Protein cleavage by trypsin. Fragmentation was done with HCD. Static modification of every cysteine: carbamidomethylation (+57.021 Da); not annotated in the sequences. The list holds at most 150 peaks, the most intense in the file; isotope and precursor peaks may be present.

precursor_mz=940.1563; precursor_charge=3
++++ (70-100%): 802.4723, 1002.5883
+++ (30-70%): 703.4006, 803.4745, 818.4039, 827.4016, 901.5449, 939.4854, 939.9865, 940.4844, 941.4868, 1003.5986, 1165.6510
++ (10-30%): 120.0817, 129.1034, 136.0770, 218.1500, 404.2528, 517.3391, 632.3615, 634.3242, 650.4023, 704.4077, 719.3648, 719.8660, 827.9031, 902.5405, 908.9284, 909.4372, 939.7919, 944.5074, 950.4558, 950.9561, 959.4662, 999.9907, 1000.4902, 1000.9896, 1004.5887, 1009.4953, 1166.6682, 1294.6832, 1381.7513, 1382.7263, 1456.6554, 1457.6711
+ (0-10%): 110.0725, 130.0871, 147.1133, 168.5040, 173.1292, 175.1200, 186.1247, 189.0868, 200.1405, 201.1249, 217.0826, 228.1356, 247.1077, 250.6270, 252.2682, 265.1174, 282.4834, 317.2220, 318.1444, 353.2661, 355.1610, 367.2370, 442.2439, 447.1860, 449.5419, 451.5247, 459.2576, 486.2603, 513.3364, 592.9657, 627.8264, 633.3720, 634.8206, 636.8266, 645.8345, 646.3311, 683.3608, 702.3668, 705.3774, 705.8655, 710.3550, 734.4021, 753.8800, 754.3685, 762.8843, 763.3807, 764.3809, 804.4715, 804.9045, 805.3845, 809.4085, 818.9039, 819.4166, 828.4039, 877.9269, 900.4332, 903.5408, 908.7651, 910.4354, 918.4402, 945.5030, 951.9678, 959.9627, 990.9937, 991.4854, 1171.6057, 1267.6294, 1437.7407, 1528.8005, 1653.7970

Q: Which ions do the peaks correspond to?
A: immonium H 110.07 | immonium F 120.08 | y1-H2O 129.10 | y1-NH3 130.09 | immonium Y 136.08 | y1 147.11 | b2 186.12 | internal-TS 189.09 | y2-H2O 200.14 | y2-NH3 201.12 | internal-SE 217.08 | y2 218.15 | internal-YT-H2O 247.11 | internal-YT 265.12 | y3 317.22 | y4 404.25 | b5 513.34 | y5 517.34 | y6 632.36 | b12-H2O++ 636.83 | b12++ 645.83 | b12++ isotope 646.33 | b6 650.40 | y7 703.40 | y7 isotope 704.41 | b13-H2O++ 710.36 | b13++ 719.36 | b13++ isotope 719.87 | b14-H2O++ 753.88 | b14-NH3++ 754.37 | b14++ 762.88 | b14++ isotope 763.38 | y8 802.47 | y8 isotope 803.47 | y8 2nd isotope 804.47 | b15-H2O++ 818.40 | b15-H2O++ isotope 818.90 | b15++ 827.40 | b15++ isotope 827.90 | b15++ 2nd isotope 828.40 | b16-NH3++ 900.43 | y9 901.54 | y9 isotope 902.54 | y9 2nd isotope 903.54 | b16++ 908.93 | b16++ isotope 909.44 | b8 944.51 | b8 isotope 945.50 | b17-H2O++ 950.46 | b17-H2O++ isotope 950.96 | b17++ 959.47 | b17++ isotope 959.96 | b18-H2O++ 999.99 | b18-H2O++ isotope 1000.49 | b18-H2O++ 2nd isotope 1000.99 | y10 1002.59 | y10 isotope 1003.60 | y11 1165.65 | b11-H2O 1171.61 | y12 1294.68 | y13 1381.75 | b13 1437.74 | y14 1528.80 | b15 1653.80

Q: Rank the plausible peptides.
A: {"GKTILHYMGTSTFSEYTVVADISVAK": 0.99}